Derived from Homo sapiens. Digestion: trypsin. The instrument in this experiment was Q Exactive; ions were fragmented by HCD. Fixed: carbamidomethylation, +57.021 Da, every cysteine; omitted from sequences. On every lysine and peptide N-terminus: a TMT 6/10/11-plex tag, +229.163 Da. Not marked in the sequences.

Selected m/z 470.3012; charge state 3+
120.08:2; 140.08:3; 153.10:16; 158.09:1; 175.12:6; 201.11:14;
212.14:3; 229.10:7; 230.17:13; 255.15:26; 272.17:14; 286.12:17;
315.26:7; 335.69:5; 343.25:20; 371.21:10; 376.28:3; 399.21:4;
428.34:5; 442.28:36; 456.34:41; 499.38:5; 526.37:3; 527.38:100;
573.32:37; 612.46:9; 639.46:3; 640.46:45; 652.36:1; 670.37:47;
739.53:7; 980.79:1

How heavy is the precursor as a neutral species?
M = (m/z − 1.00728) × 3 = 1407.882 Da.

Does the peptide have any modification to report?
No, nothing to report.

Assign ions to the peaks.
- 175.12: y1
- 272.17: y2
- 442.28: y4
- 573.32: y5
- 670.37: y6
- 335.69: y6^2
- 343.25: b1
- 456.34: b2
- 527.38: b3
- 640.46: b4
- 739.53: b5
- 158.09: y1-NH3
- 255.15: y2-NH3
- 315.26: a1
- 428.34: a2
- 499.38: a3
- 612.46: a4
- 201.11: internal-PM-CO
- 229.10: internal-PM
- 286.12: internal-PMG
- 399.21: internal-PMGI
- 230.17: intact tag

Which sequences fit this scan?
LLALVPMGIPR (confidence 0.99)

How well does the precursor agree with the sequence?
The computed m/z is 470.3019; the error is therefore -1.5 ppm.

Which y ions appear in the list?
y1, y2, y4, y5 and y6.